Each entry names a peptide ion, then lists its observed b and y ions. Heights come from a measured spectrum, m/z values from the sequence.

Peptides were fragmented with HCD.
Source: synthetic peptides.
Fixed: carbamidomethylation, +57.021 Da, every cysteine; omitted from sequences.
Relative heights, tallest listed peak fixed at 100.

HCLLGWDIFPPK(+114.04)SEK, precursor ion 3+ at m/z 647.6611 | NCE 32
799.431: 100 y6
882.393: 63 b7
400.219: 33 y6++
702.378: 32 y5
995.477: 24 b8
946.499: 18 y7
524.265: 15 b4
581.286: 13 b5
298.097: 7 b2
411.181: 7 b3
767.366: 6 b6
1142.545: 6 b9
147.113: 5 y1
605.325: 5 y4
473.753: 4 y7++
384.187: 3 b6++
351.693: 2 y5++
441.700: 2 b7++
1059.583: 2 y8
1174.610: 2 y9
363.187: 1 y3

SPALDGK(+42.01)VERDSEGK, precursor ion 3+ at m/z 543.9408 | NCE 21
723.365: 100 y13++
631.305: 73 y11++
687.847: 54 y12++
573.791: 21 y10++
185.092: 19 b2
256.129: 18 b3
713.844: 13 b13++
204.134: 10 y2
369.213: 9 b4
484.240: 5 b5
605.807: 5 b11++
771.892: 5 y14++
420.209: 2 y4
742.355: 2 b14++
545.280: 1 y9++

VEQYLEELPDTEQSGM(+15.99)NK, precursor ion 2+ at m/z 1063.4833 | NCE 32
1122.473: 100 y10
357.177: 55 b3
229.118: 20 b2
520.240: 18 b4
552.245: 18 y5
1235.557: 18 y11
910.393: 15 y8
1493.642: 13 y13
465.213: 12 y4
633.324: 11 b5
680.303: 11 y6
891.409: 11 b7
1364.600: 11 y12
762.367: 10 b6
809.346: 6 y7
1606.726: 6 y14
1025.420: 5 y9
261.156: 4 y2
1004.494: 4 b8
408.191: 3 y3
1769.790: 2 y15
147.113: 1 y1
561.740: 1 y10++
618.282: 1 y11++

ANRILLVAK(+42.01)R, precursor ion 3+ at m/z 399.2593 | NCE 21
416.262: 100 y3
515.330: 97 y4
568.357: 60 b5
681.441: 57 b6
628.414: 35 y5
258.169: 21 y4++
455.272: 20 b4
284.682: 13 b5++
345.224: 13 y2
341.224: 10 b6++
562.867: 8 y9++
208.634: 6 y3++
314.711: 6 y5++
175.119: 5 y1
780.509: 5 b7
228.140: 4 b4++
342.188: 4 b3
505.845: 4 y8++
390.758: 3 b7++
741.498: 3 y6

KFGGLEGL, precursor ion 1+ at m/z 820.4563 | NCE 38
632.340: 100 b6
503.298: 78 b5
689.362: 34 b7
692.361: 27 y7
545.293: 25 y6
333.192: 20 b3
390.214: 18 b4
276.171: 15 b2
318.166: 13 y3
132.102: 8 y1

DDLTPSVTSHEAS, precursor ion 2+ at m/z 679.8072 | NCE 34
914.421: 100 y9
344.145: 72 b3
445.193: 57 b4
231.061: 51 b2
457.714: 39 y9++
443.188: 35 y4
631.268: 23 y6
530.221: 19 y5
817.369: 16 y8
1015.469: 11 y10
730.337: 10 y7
106.050: 5 y1
508.238: 5 y10++
177.087: 3 y2
306.130: 2 y3
527.246: 2 b10++
1128.553: 1 y11